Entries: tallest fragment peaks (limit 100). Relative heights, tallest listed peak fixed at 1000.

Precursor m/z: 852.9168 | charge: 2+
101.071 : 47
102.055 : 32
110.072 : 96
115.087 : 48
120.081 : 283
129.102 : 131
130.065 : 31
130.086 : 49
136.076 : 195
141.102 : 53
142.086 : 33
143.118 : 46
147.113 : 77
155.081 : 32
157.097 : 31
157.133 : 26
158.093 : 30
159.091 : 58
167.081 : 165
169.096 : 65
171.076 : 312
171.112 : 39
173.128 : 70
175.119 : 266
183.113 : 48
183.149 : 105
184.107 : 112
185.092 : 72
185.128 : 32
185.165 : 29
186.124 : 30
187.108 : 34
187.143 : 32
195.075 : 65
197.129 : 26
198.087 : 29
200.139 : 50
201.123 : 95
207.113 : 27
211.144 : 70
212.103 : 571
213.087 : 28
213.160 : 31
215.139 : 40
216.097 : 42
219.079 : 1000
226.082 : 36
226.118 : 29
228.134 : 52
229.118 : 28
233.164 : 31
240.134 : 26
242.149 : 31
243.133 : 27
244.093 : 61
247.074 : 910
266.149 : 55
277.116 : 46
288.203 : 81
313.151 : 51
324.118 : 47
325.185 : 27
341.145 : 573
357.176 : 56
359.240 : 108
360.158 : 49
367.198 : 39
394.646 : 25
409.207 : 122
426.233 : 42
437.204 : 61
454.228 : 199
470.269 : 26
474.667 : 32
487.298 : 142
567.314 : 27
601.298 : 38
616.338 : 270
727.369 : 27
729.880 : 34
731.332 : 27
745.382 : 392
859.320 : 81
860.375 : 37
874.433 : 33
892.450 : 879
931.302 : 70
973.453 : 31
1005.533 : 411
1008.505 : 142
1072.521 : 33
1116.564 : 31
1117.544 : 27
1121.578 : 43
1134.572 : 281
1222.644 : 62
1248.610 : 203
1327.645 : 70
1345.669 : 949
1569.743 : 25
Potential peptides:
1) DMLPNELFEEQALR (confidence 99%)
Modified residues: none
Elemental formula: C74H117N19O25S
Calculated monoisotopic mass: 1703.8189 Da
Precursor error: +0.1 ppm
Intensity explained: 71%
Backbone bonds with an ion: 12 of 13
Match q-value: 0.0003
Ions assigned: {"175.119": "y_1", "288.203": "y_2", "359.240": "y_3", "487.298": "y_4", "616.338": "y_5", "745.382": "y_6", "892.450": "y_7", "1005.533": "y_8", "1134.572": "y_9", "1248.610": "y_10", "1345.669": "y_11", "729.880": "y_12 2+", "247.074": "b_2", "360.158": "b_3", "158.093": "y_1-NH3", "470.269": "y_4-NH3", "727.369": "y_6-H2O", "874.433": "y_7-H2O", "1116.564": "y_9-H2O", "1117.544": "y_9-NH3", "219.079": "a_2", "157.133": "int. AL-CO", "183.149": "int. LP-CO", "184.107": "int. PN-CO", "185.128": "int. AL", "211.144": "int. LP", "212.103": "int. PN", "215.139": "int. EL-CO", "216.097": "int. NE-CO", "226.082": "int. NE-H2O", "243.133": "int. EL", "244.093": "int. NE", "277.116": "int. FE", "325.185": "int. LPN", "341.145": "int. PNE", "357.176": "int. NEL", "454.228": "int. LPNE", "601.298": "int. PNELF", "101.071": "immonium Q", "102.055": "immonium E", "120.081": "immonium F"}

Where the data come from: Proteins were subjected to digestion with trypsin. Mass spectrometer: Q Exactive. Multiply charged fragments may be listed at their singly charged m/z, since the data were charge-deconvoluted.